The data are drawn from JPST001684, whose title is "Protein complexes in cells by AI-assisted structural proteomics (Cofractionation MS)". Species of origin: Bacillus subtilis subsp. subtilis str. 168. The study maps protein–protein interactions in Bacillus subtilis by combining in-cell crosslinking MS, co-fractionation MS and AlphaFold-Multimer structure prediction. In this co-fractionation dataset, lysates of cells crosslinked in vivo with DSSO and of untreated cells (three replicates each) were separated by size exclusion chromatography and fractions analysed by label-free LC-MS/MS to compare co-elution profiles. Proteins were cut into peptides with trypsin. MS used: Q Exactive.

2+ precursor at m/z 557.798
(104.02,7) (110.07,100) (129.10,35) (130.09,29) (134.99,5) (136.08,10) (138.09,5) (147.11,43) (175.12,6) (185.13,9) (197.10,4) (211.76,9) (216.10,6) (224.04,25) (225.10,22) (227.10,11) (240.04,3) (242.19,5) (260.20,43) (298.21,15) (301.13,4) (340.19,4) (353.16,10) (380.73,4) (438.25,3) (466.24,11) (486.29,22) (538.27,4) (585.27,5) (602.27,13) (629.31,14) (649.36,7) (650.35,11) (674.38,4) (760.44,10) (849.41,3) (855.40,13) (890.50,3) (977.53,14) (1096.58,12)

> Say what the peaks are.
y1 147.11 | y2 260.20 | y4 486.29 | y5 649.36 | y7 890.50 | y8 977.53 | b2 225.10 | b3 353.16 | b4 466.24 | b5 629.31 | b7 855.40 | y1-H2O 129.10 | y1-NH3 130.09 | y2-H2O 242.19 | a2 197.10 | a4 438.25 | internal SQ 216.10 | internal PE 227.10 | internal PEL 340.19 | imm(H) 110.07 | imm(Y) 136.08

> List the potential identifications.
HSQIYPELK - almost certain

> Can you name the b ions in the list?
b2, b3, b4, b5 and b7.

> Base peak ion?
For m/z 110.07, the assignment is imm(H): the immonium ion of histidine.

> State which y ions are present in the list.
y1, y2, y4, y5, y7 and y8.

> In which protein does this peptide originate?
Negative transcriptional regulator PadR (padR, P94443), residues 38 to 46.